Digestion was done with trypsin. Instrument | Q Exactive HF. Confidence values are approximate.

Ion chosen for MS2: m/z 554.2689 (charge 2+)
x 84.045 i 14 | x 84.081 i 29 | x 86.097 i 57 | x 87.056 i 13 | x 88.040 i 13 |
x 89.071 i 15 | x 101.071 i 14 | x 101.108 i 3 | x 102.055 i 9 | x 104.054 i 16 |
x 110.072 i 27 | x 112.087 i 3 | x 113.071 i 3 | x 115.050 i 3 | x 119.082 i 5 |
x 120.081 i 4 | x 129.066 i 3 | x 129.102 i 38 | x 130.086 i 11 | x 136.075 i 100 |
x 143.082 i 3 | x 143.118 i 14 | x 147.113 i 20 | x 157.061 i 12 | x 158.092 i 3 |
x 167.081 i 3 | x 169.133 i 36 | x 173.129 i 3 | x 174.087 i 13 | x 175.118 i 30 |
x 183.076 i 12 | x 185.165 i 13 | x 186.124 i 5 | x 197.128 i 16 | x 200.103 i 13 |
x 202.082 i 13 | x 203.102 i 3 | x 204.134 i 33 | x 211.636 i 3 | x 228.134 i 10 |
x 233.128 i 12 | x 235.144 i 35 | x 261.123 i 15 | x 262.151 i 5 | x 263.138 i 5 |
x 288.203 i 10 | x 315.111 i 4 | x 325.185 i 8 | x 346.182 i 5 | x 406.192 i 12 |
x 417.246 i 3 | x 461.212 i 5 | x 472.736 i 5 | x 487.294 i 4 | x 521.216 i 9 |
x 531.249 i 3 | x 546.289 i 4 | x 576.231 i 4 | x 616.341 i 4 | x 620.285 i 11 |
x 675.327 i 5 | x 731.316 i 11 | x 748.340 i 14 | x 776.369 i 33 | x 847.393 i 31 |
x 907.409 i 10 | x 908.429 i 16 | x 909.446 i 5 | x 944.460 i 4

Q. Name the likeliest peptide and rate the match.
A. YPVQVDSDGK
Confidence: confident, 99%
Not ruled out: none

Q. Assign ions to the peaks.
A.
84.05  imm. Q-NH3
84.08  imm. K-NH3
88.04  imm. D
101.07  imm. Q
101.11  imm. K
129.10  y1-H2O
130.09  y1-NH3
136.08  imm. Y
147.11  y1
186.12  y2-H2O
204.13  y2
233.13  a2
261.12  b2
325.19  internal PVQ
406.19  y4
472.74  y9(2+)
521.22  y5
620.29  y6
731.32  y7-NH3
748.34  y7
944.46  y9

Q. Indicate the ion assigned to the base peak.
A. At m/z 136.075 the ion is imm. Y, which denotes the immonium ion of tyrosine.

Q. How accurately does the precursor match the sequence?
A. The calculated value is m/z 554.2695, and the resulting error is -1.0 ppm.

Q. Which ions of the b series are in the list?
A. b2.